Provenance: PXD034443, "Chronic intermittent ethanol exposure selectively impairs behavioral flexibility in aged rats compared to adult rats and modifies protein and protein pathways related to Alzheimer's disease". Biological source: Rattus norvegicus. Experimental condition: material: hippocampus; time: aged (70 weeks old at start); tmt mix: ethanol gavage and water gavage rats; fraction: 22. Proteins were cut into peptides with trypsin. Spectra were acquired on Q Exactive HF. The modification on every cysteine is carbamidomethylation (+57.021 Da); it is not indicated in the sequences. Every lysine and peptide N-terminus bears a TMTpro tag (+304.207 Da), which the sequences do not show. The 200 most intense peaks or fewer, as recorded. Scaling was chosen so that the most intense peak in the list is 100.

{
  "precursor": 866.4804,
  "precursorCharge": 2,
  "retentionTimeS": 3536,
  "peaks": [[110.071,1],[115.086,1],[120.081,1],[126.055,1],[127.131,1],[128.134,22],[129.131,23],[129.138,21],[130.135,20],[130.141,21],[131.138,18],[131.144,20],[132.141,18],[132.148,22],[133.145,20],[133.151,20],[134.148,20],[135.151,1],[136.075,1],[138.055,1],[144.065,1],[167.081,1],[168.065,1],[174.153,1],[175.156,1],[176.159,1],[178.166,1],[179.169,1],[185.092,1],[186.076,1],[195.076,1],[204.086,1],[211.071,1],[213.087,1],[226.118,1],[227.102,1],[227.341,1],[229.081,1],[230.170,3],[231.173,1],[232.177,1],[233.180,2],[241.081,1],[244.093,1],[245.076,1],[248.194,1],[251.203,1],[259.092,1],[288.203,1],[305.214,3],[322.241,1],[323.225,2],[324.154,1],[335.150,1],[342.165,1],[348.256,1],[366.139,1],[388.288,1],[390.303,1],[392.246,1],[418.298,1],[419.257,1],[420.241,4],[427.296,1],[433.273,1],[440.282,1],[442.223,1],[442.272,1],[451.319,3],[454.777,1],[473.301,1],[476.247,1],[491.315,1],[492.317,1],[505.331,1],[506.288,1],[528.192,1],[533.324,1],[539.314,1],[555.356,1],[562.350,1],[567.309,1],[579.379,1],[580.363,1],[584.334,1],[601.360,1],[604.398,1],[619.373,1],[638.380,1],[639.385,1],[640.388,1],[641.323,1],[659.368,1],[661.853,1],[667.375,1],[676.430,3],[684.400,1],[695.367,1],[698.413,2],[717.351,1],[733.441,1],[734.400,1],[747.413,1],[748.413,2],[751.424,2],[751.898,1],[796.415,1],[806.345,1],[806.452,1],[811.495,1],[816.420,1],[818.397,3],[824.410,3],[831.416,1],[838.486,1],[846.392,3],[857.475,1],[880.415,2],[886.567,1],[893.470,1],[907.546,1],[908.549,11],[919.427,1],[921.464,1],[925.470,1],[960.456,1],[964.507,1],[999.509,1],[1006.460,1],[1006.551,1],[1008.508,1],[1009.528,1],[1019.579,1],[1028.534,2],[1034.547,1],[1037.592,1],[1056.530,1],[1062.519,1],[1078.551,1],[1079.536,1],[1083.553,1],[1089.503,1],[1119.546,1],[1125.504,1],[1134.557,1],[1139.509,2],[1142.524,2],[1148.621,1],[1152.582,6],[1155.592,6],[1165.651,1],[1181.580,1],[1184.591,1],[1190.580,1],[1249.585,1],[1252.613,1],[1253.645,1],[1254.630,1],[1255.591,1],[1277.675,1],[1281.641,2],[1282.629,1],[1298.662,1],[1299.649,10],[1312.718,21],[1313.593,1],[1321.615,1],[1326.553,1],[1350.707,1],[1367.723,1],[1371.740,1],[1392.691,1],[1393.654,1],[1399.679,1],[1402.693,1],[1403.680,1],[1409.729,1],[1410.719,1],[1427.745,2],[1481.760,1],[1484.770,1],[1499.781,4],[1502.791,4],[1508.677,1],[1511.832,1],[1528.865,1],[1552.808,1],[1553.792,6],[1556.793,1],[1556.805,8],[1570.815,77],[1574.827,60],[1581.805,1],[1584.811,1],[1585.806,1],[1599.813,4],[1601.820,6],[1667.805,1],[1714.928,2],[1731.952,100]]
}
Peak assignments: 451.319 -> y1 +K, 579.379 -> y2 +Q, 676.430 -> y3 +P, 886.567 -> y5 +PL, 1037.592 -> y6 +E[Cation:Na], 1165.651 -> y7 +Q, 1312.718 -> y8 +F, 420.241 -> b1 +D, 567.309 -> b2 +F, 695.367 -> b3 +Q, 846.392 -> b4 +E[Cation:Na], 1056.530 -> b6 +PL, 1281.641 -> b8 +PQ, 562.350 -> y2-NH3, 1019.579 -> y6-H2O, 1148.621 -> y7-NH3, 392.246 -> a1, 539.314 -> a2, 667.375 -> a3, 818.397 -> a4, 1028.534 -> a6, 1253.645 -> a8, 857.475 -> precursor-H2O²⁺, 1731.952 -> precursor, 120.081 -> immonium F, 305.214 -> whole tag, 127.131 -> reporter, 128.134 -> reporter, 129.131 -> reporter, 129.138 -> reporter, 130.135 -> reporter, 130.141 -> reporter, 131.138 -> reporter, 131.144 -> reporter, 132.141 -> reporter, 132.148 -> reporter, 133.145 -> reporter, 133.151 -> reporter, 134.148 -> reporter, 135.151 -> reporter
Proposed sequence: DFQEPLPQK with a sodium ion in place of a proton (+21.982 Da); the site is not settled 40%
Measured neutral mass: 1730.946 Da